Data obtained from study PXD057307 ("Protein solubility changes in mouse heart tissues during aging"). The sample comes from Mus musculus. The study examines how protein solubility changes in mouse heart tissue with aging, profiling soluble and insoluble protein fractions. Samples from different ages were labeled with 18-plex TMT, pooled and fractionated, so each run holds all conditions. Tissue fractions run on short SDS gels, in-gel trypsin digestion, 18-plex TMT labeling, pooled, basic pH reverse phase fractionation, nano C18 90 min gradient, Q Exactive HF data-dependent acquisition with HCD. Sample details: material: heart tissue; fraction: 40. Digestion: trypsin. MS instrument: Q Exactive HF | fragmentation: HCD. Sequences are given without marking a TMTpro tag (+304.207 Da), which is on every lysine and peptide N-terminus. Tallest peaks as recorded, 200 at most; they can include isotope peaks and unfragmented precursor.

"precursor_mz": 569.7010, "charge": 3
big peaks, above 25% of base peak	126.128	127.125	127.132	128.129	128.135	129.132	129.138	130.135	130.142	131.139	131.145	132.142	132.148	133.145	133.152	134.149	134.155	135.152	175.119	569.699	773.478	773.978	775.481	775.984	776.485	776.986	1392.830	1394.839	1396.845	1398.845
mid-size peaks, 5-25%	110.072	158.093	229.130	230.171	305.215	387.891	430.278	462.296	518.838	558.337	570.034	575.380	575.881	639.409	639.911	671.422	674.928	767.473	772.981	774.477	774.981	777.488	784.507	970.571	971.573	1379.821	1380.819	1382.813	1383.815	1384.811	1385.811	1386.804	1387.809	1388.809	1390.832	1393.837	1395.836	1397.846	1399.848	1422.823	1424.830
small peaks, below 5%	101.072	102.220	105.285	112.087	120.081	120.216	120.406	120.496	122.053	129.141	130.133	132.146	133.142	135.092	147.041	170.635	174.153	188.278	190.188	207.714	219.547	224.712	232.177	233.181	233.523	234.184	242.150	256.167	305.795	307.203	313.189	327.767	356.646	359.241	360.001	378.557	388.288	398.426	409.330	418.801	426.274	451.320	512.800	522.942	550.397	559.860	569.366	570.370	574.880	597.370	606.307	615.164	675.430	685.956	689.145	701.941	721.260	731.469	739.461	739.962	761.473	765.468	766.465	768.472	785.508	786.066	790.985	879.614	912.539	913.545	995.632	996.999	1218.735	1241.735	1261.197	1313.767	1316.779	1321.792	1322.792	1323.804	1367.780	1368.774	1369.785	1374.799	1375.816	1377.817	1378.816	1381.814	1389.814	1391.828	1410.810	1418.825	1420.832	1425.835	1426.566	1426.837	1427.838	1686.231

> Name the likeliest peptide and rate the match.
KGELLQALAR
Conf.: 99%

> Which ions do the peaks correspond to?
tag reporter 126.128
tag reporter 128.135
tag reporter 129.138
tag reporter 127.132
tag reporter 130.142
tag reporter 129.132
tag reporter 128.129
tag reporter 130.135
tag reporter 127.125
tag reporter 131.139
tag reporter 131.145
tag reporter 132.148
tag reporter 134.155
parent³⁺ 569.699
tag reporter 133.145
tag reporter 133.152
tag reporter 135.152
tag reporter 134.149
tag reporter 132.142
y1 175.119
b6²⁺ 639.409
y9 970.571
b4²⁺ 518.838
b5²⁺ 575.380
parent³⁺+i 570.034
y7 784.507
b7²⁺ 674.928
b5²⁺+i 575.881
b6²⁺+i 639.911
y2-NH3 229.130
b3²⁺ 462.296
y4 430.278
y7-NH3 767.473
y6 671.422
y9+i 971.573
cleaved tag 305.215
y5 558.337
y1-NH3 158.093
y7+i 785.508
y3 359.241
imm. R-NH3 112.087
b7²⁺+i 675.430
tag reporter 132.146
y7-NH3+i 768.472
tag reporter 130.133
internal LQA 313.189
parent³⁺+2i 570.370
tag reporter 133.142
tag reporter 129.141
internal ALA 256.167
internal LLQA 426.274
b8²⁺ 731.469
imm. Q 101.072

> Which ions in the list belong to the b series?
b3, b4, b5, b6, b7 and b8.

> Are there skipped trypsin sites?
The peptide has 1, after K1.

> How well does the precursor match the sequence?
m/z calculated: 569.6973. Resulting error: +6.5 ppm.

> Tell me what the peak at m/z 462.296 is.
m/z 462.296 = b3²⁺; the first 3 residues (KGE), charge 2+.